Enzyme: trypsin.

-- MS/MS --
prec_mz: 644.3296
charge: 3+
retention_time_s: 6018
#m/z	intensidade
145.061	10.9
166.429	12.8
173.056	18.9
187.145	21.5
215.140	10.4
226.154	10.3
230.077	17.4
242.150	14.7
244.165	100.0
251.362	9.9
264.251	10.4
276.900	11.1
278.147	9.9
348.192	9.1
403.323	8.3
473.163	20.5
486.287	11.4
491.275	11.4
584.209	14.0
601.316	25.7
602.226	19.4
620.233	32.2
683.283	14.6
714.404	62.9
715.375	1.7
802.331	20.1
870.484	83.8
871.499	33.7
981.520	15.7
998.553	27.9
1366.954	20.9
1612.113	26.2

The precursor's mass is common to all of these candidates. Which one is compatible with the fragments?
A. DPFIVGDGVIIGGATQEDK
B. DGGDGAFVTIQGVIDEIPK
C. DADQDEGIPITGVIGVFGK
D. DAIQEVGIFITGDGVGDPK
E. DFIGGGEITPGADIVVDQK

Answer: B
b and y ions matched to peaks: 0 for A, 10 for B, 0 for C, 1 for D and 0 for E.

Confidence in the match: high, 99%
Fragment assignments: {"244.165": "y2", "486.287": "y4", "601.316": "y5", "714.404": "y6", "870.484": "y8", "998.553": "y9", "173.056": "b2", "230.077": "b3", "473.163": "b6", "620.233": "b7", "226.154": "y2-H2O", "981.520": "y9-NH3", "602.226": "b7-H2O", "802.331": "b9-H2O", "145.061": "a2", "187.145": "internal TI-CO", "215.140": "internal TI", "242.150": "internal IQ", "348.192": "internal FVT"}